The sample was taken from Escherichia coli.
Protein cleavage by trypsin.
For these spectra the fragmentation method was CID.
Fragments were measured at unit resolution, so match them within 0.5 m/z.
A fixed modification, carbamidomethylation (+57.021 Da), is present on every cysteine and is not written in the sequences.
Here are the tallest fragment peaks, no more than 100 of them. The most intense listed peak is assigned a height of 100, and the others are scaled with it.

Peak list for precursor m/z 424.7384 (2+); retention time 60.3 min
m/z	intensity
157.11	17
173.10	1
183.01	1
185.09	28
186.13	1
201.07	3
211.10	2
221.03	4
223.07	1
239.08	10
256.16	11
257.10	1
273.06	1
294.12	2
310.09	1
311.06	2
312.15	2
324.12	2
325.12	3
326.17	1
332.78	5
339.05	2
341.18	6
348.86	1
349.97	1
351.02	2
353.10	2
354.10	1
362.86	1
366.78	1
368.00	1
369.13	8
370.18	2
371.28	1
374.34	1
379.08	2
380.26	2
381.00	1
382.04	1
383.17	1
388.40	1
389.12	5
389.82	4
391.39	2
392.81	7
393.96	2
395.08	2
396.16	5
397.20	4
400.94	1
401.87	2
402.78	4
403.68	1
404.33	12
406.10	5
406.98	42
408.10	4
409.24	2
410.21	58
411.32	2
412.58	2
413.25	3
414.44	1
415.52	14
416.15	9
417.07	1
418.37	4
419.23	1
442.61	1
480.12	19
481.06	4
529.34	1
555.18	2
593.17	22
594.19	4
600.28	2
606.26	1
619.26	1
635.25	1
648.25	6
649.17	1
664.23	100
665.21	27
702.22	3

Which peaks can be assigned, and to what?
664.23,y5
185.09,b2
665.21,y5 M+1
593.17,y4
480.12,y3
157.11,a2
415.52,p-H2O^2
256.16,b3
239.08,b3-NH3
369.13,b4
341.18,a4
389.12,y6^2
594.19,y4 M+1
481.06,y3 M+1
702.22,b6
294.12,y2
370.18,b4 M+1
555.18,b5

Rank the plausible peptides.
#1 ALALWM[Oxidation]K - 0.99

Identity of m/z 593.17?
The annotation at m/z 593.17 is y4, which stands for the last 4 residues (LWMK), charge 1+.

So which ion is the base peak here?
mz=664.23; ion=y5; description=the last 5 residues (ALWMK), charge 1+

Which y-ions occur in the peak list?
y2, y3, y4, y5 and y6.

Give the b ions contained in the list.
b2, b3, b4, b5 and b6.